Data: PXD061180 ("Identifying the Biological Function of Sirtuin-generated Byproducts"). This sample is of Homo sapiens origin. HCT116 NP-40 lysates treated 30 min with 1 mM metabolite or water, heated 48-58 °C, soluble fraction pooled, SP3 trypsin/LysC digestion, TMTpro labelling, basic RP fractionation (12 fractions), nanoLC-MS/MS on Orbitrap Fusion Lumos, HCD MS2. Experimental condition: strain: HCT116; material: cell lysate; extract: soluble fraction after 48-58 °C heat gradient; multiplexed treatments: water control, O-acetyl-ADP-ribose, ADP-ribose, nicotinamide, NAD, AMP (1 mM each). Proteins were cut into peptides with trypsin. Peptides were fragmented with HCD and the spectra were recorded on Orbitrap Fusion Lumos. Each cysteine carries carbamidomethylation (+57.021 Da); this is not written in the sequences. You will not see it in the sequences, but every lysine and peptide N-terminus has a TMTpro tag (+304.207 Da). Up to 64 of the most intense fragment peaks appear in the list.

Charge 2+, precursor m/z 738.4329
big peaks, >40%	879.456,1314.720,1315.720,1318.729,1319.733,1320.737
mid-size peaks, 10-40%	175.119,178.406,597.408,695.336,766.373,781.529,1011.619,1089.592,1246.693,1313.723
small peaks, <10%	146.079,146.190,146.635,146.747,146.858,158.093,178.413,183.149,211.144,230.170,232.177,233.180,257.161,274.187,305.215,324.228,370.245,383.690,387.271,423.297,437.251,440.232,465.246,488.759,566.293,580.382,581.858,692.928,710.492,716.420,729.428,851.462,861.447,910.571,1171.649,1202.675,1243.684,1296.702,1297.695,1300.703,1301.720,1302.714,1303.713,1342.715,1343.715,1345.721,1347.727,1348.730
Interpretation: CTEALPLLVR (99%)
Modifications: only the fixed ones | Monoisotopic mass: 1474.8502 Da | Error: +0.7 ppm | Matched intensity: 32% | Bond coverage: 8 of 9 | Precursor neutral mass: 1474.851 Da | Cleavage: one end was not made by the enzyme
Annotated peaks:
  158.09 y1-NH3+
  175.12 y1+
  257.16 y2-NH3+
  274.19 y2+
  305.22 intact tag
  324.23 int LPL
  370.25 y3-NH3+
  387.27 y3+
  423.30 int PLLV
  437.25 a1+
  465.25 b1+
  566.29 b2+
  580.38 y5-NH3+
  597.41 y5+
  695.34 b3+
  710.49 y6+
  729.43 parent-H2O++
  766.37 b4+
  781.53 y7+
  851.46 a5+
  861.45 b5-H2O+
  879.46 b5+
  910.57 y8+
  1011.62 y9+
  1089.59 b7+
  1202.68 b8+